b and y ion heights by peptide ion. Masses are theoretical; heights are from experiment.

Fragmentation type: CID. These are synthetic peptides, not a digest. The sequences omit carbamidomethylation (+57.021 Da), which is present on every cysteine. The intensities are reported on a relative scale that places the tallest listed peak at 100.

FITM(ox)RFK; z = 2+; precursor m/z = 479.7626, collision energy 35
147.11, int 5 y1
261.16, int 26 b2
294.18, int 5 y2
299.16, int 1 y4²⁺
333.18, int 4 b5²⁺
349.69, int 38 y5²⁺
362.21, int 4 b3
406.23, int 20 y6²⁺
450.28, int 10 y3
597.32, int 9 y4
665.34, int 4 b5
698.37, int 100 y5
811.45, int 8 y6
812.41, int 15 b6

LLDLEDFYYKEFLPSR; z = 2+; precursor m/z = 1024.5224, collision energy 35
342.20, int 22 b3
359.20, int 52 y3
455.29, int 6 b4
472.29, int 28 y4
520.28, int 1 y8²⁺
584.33, int 6 b5
601.81, int 2 y9²⁺
619.36, int 56 y5
675.35, int 15 y10²⁺
699.36, int 13 b6
715.35, int 4 b11²⁺
732.86, int 7 y11²⁺
748.40, int 80 y6
788.88, int 4 b12²⁺
797.38, int 14 y12²⁺
845.42, int 9 b13²⁺
846.42, int 11 b7
853.92, int 100 y13²⁺
876.49, int 64 y7
893.95, int 1 b14²⁺
911.44, int 74 y14²⁺
937.47, int 1 b15²⁺
1009.49, int 15 b8
1039.56, int 75 y8
1172.55, int 13 b9
1202.62, int 68 y9
1300.65, int 6 b10
1349.69, int 71 y10
1429.69, int 22 b11
1464.72, int 51 y11
1576.76, int 18 b12
1593.76, int 25 y12
1689.84, int 27 b13
1706.84, int 2 y13
1786.89, int 1 b14
1821.87, int 5 y14
1873.93, int 1 b15
1934.95, int 1 y15

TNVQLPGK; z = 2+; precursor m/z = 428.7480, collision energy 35
147.11, int 3 y1
204.13, int 6 y2
216.10, int 70 b2
301.19, int 74 y3
315.17, int 33 b3
321.20, int 6 y6²⁺
378.22, int 3 y7²⁺
414.27, int 39 y4
443.22, int 7 b4
542.33, int 65 y5
556.31, int 29 b5
641.40, int 100 y6
653.36, int 3 b6
710.38, int 2 b7
755.44, int 3 y7

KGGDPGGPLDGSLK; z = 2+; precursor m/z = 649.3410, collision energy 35
186.12, int 1 b2
243.15, int 2 b3
260.20, int 1 y2
285.14, int 1 b7²⁺
347.23, int 1 y3
358.17, int 50 b4
365.21, int 1 y7²⁺
404.25, int 21 y4
422.23, int 1 y9²⁺
447.72, int 1 b10²⁺
455.22, int 1 b5
470.76, int 3 y10²⁺
476.23, int 1 b11²⁺
512.25, int 1 b6
519.28, int 4 y5
519.75, int 4 b12²⁺
528.27, int 1 y11²⁺
556.78, int 1 y12²⁺
569.27, int 2 b7
576.29, int 1 b13²⁺
585.29, int 3 y13²⁺
632.36, int 2 y6
666.32, int 1 b8
729.41, int 3 y7
779.40, int 3 b9
786.44, int 3 y8
843.46, int 2 y9
894.43, int 25 b10
940.51, int 100 y10
951.45, int 1 b11
1038.49, int 5 b12
1055.54, int 1 y11
1112.56, int 2 y12
1151.57, int 7 b13
1169.58, int 10 y13

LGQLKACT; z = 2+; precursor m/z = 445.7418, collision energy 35
171.11, int 14 b2
240.12, int 1 y4²⁺
270.68, int 1 b5²⁺
280.10, int 9 y2
299.17, int 50 b3
306.20, int 4 b6²⁺
360.69, int 100 y6²⁺
386.21, int 49 b7²⁺
389.20, int 6 y7²⁺
412.26, int 33 b4
479.23, int 63 y4
540.35, int 11 b5
592.31, int 94 y5
611.39, int 14 b6
720.37, int 24 y6
771.42, int 61 b7
777.39, int 37 y7